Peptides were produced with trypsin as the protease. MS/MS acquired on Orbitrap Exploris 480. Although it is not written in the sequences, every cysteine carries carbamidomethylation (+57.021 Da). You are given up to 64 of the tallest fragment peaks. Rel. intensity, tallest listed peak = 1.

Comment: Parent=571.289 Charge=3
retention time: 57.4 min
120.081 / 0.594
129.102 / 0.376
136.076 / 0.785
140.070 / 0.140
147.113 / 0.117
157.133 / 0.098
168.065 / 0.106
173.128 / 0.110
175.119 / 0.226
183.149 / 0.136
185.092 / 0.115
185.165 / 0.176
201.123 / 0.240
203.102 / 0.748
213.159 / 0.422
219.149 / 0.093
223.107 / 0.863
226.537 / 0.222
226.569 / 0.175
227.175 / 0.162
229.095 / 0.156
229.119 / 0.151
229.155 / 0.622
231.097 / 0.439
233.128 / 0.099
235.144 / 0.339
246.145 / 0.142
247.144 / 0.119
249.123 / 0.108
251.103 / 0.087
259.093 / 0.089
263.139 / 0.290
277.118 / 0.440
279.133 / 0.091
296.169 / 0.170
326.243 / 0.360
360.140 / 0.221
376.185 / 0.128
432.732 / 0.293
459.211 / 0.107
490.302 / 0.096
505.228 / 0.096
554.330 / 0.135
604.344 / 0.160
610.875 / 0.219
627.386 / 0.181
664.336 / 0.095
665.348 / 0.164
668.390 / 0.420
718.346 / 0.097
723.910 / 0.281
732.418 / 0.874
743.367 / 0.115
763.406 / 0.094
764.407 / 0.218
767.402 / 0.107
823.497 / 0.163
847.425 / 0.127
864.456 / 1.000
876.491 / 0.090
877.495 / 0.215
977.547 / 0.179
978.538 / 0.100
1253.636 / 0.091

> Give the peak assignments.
{"y1": 147.113, "y4": 490.302, "y5": 604.344, "y6": 767.402, "y7": 864.456, "y7++": 432.732, "y8": 977.547, "y10": 1253.636, "b2": 231.097, "b3": 360.140, "b4": 459.211, "y1-H2O": 129.102, "y7-NH3": 847.425, "a2": 203.102, "int(EVF)": 376.185, "int(EEVF)": 505.228, "F immonium": 120.081, "Y immonium": 136.076}

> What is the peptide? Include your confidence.
1. TEEVFELPYNTNKK: 99%